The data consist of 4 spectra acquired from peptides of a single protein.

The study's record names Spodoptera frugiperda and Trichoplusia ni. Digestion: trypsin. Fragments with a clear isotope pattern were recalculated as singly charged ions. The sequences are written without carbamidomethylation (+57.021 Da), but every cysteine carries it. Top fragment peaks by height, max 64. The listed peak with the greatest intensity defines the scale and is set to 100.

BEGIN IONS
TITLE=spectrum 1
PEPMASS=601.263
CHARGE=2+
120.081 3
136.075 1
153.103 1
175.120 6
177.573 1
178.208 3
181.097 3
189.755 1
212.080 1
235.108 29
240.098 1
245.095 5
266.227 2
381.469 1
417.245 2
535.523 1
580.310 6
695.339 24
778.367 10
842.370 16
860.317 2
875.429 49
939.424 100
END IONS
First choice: DFPM(+15.99)DYLER
Estimated confidence: 99%
Assignments:
| m/z | ion |
|---|---|
| 120.081 | imm F |
| 136.075 | imm Y |
| 175.120 | y1 |
| 235.108 | a2 |
| 245.095 | b2-H2O |
| 417.245 | y3 |
| 580.310 | y4 |
| 695.339 | y5 |
| 842.370 | y6 |
| 875.429 | y7-CH4SO |
| 939.424 | y7 |

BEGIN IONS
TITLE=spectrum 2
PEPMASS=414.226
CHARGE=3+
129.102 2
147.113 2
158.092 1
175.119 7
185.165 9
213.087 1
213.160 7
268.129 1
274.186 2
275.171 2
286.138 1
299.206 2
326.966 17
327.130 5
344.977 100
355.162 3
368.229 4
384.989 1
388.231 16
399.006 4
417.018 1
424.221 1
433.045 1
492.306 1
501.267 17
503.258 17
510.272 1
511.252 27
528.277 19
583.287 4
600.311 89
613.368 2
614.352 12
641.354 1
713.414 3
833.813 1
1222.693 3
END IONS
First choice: KGIDNIPDNVR
Estimated confidence: 99%
Assignments:
| m/z | ion |
|---|---|
| 158.092 | y1-NH3 |
| 175.119 | y1 |
| 213.087 | internal PD |
| 274.186 | y2 |
| 286.138 | internal GID |
| 299.206 | b3 |
| 327.130 | internal PDN |
| 388.231 | y3 |
| 503.258 | y4 |
| 510.272 | b5-H2O |
| 511.252 | b5-NH3 |
| 528.277 | b5 |
| 583.287 | y5-NH3 |
| 600.311 | y5 |
| 613.368 | a6 |
| 641.354 | b6 |

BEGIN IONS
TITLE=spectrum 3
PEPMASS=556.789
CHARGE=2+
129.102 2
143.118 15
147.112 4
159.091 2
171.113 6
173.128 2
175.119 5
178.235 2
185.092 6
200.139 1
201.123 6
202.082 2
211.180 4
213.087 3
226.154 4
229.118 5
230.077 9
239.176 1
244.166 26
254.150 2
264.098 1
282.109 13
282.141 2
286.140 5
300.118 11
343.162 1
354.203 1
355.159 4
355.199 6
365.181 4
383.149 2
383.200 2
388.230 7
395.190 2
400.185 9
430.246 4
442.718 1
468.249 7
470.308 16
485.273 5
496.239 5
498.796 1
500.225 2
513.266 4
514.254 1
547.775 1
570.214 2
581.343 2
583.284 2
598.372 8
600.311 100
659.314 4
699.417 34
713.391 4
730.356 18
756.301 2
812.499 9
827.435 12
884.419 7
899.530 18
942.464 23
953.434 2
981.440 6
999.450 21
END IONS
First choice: GIDNIPDNVR
Estimated confidence: 99%
Assignments:
| m/z | ion |
|---|---|
| 143.118 | a2 |
| 171.113 | b2 |
| 175.119 | y1 |
| 185.092 | internal PD-CO |
| 201.123 | internal ID-CO |
| 202.082 | internal DN-CO |
| 213.087 | internal PD |
| 229.118 | internal ID |
| 230.077 | internal DN |
| 286.140 | b3 |
| 343.162 | internal IDN |
| 388.230 | y3 |
| 400.185 | b4 |
| 485.273 | a5 |
| 496.239 | b5-NH3 |
| 513.266 | b5 |
| 583.284 | y5-NH3 |
| 600.311 | y5 |
| 713.391 | y6 |
| 827.435 | y7 |
| 942.464 | y8 |

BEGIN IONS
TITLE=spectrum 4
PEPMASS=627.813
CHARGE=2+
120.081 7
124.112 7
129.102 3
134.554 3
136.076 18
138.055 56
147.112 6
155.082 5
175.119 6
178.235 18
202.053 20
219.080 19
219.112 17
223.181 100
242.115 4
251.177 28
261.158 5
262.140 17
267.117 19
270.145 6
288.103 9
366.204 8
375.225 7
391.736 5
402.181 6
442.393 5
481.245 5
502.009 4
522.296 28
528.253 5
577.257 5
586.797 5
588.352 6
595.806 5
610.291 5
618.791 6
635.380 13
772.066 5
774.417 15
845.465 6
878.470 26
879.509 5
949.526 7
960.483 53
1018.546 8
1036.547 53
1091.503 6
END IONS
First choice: AM(+15.99)SAGWIFIDK
Estimated confidence: 99%
Assignments:
| m/z | ion |
|---|---|
| 120.081 | imm F |
| 129.102 | y1-H2O |
| 147.112 | y1 |
| 155.082 | b2-CH4SO |
| 219.080 | b2 |
| 242.115 | b3-CH4SO |
| 262.140 | y2 |
| 288.103 | b3-H2O |
| 375.225 | y3 |
| 402.181 | internal SAGW |
| 522.296 | y4 |
| 635.380 | y5 |
| 878.470 | y7 |
| 949.526 | y8 |
| 1018.546 | y9-H2O |
| 1036.547 | y9 |

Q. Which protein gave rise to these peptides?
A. phenylalanine--tRNA ligase (LOC113496381, A0A7E5VSX5, Trichoplusia ni).

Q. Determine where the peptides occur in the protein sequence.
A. AMSAGWIFIDK (103-113), KGIDNIPDNVR (140-150), GIDNIPDNVR (141-150), DFPMDYLER (281-289).

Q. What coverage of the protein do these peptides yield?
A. Coverage = 31/491 residues = 6%.